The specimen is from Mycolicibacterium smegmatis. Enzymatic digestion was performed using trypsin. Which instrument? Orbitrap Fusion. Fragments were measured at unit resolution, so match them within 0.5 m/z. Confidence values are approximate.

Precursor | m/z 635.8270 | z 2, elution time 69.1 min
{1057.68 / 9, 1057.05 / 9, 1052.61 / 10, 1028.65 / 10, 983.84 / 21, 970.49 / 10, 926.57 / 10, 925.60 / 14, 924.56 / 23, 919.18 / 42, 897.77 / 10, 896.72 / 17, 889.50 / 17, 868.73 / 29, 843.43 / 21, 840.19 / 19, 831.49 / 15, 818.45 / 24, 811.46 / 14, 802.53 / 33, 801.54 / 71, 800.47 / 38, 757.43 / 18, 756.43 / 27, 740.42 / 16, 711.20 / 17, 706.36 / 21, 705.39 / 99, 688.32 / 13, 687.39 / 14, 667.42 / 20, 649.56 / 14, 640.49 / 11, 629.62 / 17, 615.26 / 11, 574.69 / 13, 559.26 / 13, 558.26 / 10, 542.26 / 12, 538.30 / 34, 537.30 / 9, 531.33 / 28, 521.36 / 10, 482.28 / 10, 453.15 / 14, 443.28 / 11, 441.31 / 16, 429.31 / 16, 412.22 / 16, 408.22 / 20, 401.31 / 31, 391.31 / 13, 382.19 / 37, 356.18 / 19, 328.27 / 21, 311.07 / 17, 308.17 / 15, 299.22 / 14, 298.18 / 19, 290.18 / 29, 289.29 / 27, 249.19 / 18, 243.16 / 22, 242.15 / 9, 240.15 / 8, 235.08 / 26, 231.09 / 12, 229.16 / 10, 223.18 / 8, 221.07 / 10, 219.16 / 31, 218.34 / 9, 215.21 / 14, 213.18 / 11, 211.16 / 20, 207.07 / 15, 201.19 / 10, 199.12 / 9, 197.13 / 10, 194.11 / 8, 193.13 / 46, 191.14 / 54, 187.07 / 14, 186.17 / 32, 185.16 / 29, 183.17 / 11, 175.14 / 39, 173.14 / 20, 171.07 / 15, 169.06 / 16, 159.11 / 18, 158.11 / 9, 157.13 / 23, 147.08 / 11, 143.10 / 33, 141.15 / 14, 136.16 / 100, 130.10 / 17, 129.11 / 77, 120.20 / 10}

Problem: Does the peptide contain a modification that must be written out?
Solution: None to report.

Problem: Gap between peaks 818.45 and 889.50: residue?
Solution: Observed 71.05, residue mass 71.04, matched to alanine (A).

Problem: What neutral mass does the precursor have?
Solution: The m/z less the proton mass (1.00728), all multiplied by 2, is 1269.639 Da.

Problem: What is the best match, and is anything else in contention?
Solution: AFYALPAENFK (0.99)

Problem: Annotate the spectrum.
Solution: [(120.20, "imm F"), (129.11, "y_1-H2O"), (136.16, "imm Y"), (147.08, "y_1"), (191.14, "a_2"), (201.19, "b_2-H2O"), (219.16, "b_2"), (382.19, "b_3"), (408.22, "y_3"), (453.15, "b_4"), (537.30, "y_4"), (705.39, "y_6"), (706.36, "y_6 isotope"), (818.45, "y_7"), (889.50, "y_8"), (1052.61, "y_9")]

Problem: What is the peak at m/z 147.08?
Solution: Ion: y_1. m/z: 147.08. Corresponds to the last residue (K), charge 1+.

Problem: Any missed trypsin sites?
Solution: No, none.